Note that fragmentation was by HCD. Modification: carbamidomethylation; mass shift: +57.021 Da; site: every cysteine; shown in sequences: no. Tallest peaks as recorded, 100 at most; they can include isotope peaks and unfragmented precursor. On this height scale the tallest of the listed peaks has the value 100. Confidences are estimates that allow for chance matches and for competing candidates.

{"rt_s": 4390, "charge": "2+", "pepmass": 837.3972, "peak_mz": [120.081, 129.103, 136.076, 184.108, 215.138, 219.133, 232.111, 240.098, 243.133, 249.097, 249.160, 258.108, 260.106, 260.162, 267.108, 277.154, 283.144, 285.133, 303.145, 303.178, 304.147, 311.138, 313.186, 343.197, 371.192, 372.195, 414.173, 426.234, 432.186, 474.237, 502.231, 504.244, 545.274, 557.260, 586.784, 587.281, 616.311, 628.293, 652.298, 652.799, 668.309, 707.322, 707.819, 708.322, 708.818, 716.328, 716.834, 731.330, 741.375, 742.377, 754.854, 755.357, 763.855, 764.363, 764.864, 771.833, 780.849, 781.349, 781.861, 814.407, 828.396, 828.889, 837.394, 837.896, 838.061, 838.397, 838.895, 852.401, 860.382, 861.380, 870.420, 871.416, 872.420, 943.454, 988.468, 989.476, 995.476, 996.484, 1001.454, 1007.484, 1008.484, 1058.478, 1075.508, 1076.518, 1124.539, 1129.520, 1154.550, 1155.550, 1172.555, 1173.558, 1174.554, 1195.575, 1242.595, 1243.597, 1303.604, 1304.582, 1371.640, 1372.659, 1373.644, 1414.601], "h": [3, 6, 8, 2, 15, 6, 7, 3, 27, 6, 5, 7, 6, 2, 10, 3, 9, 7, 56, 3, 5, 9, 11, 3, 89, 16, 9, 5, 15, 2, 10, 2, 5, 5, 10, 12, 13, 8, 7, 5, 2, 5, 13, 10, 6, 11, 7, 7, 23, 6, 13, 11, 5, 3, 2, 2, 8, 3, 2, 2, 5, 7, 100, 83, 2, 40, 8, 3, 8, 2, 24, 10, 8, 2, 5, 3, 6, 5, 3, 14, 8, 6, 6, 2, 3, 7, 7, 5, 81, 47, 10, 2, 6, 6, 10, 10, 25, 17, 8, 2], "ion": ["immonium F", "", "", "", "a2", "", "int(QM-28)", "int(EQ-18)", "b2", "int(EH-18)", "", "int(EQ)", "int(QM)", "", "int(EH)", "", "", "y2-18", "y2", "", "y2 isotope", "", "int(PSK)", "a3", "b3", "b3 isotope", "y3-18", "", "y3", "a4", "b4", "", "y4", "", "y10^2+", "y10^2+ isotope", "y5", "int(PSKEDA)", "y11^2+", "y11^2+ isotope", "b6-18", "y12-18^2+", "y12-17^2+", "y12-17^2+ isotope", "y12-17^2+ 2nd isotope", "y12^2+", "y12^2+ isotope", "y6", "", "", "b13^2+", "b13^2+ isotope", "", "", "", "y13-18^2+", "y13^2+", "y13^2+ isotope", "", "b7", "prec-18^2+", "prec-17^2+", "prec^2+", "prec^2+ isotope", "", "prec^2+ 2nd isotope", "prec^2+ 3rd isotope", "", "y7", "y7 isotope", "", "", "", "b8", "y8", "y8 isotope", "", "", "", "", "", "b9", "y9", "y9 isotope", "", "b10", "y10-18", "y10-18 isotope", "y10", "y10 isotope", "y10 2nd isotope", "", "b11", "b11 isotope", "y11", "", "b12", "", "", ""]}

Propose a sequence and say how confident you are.
LEQMPSKEDAIEHF, probability 0.99

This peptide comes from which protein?
Poly [ADP-ribose] polymerase 1 (PARP1, P09874), residues 601 to 614.